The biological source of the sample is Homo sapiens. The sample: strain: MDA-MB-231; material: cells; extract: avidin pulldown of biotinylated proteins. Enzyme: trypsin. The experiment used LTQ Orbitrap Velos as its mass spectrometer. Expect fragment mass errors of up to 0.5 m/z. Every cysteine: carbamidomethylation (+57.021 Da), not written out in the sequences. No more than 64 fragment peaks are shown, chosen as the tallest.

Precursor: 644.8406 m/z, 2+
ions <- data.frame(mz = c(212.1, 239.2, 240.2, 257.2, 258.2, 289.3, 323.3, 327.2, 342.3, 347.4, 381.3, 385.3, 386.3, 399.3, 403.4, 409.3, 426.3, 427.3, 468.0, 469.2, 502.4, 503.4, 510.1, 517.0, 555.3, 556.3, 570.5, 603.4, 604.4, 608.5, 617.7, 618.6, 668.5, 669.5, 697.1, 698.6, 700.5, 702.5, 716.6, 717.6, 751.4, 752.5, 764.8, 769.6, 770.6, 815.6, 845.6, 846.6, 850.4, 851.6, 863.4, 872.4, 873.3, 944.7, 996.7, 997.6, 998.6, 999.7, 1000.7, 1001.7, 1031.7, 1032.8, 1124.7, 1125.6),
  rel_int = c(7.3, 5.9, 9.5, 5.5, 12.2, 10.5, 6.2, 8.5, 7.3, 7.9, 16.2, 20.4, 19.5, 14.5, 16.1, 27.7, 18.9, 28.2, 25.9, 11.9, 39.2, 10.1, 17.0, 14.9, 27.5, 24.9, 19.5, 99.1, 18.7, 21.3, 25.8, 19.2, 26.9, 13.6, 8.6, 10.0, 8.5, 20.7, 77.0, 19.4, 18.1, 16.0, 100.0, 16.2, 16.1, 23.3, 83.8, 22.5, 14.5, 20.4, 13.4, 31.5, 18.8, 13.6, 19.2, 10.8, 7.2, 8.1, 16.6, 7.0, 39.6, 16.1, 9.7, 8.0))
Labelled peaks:
240.2: b2-H2O
257.2: y2-H2O
258.2: b2
327.2: b3-H2O
385.3: y3-H2O
403.4: y3
426.3: b4-H2O
427.3: b4-NH3
502.4: y4
503.4: y4 13C
555.3: b5-H2O
603.4: y5
604.4: y5 13C
716.6: y6
717.6: y6 13C
845.6: y7
846.6: y7 13C
944.7: y8
1031.7: y9
1032.8: y9 13C
1124.7: b10-H2O
Peptide call: QESVELTVQQK, probability 99%
PTMs: none
Calculated monoisotopic mass: 1287.6670 Da
Matched intensity: 44%
Cleavages seen: 7 of 10
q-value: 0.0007
Protein: FYVE, RhoGEF and PH domain-containing protein 1 (FGD1, P98174)
Location: 363-373
Protein's organism: Homo sapiens
Observed mass: 1287.667 Da
Order not shown by the fragments: Q1-E2, Q9-K11